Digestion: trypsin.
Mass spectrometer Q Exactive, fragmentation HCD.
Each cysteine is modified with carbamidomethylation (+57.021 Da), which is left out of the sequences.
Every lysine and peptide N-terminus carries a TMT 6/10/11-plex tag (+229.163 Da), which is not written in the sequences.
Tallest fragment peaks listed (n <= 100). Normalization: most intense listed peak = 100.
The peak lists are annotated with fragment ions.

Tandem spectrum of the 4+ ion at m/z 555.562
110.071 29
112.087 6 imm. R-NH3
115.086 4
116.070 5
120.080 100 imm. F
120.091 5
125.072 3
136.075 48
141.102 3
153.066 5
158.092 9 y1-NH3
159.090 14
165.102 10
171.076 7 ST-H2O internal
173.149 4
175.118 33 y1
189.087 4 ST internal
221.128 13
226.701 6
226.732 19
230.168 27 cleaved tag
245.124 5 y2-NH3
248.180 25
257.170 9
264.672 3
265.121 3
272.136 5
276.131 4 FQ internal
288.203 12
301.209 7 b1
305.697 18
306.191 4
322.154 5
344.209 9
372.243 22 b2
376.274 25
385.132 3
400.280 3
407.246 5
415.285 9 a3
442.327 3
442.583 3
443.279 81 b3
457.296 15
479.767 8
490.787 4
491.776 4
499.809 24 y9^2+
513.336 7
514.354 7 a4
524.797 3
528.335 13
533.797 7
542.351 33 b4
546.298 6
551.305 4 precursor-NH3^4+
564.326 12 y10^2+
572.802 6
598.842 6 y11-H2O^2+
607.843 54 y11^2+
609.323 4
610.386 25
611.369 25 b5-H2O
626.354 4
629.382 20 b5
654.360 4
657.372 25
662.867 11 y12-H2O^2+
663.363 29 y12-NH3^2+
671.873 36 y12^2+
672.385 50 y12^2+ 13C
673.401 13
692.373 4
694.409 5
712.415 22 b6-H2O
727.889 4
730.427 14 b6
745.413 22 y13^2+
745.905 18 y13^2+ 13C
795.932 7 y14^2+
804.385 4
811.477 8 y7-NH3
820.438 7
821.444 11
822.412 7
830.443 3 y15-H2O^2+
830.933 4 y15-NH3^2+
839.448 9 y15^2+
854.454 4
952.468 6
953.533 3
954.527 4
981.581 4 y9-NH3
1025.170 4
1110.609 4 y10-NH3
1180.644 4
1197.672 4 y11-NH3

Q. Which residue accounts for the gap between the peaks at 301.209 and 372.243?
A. Observed 71.034, residue mass 71.037, matched to alanine (A).

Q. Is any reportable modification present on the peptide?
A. The answer is no.

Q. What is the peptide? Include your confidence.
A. AAAVSTFQSEGLRPTLVSR
Match confidence: secure
Could also be: none

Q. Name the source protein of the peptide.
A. Translocase of chloroplast 34, chloroplastic (TOC34, Q38906), residues 63 to 81; number of other genes with the same peptide: 2.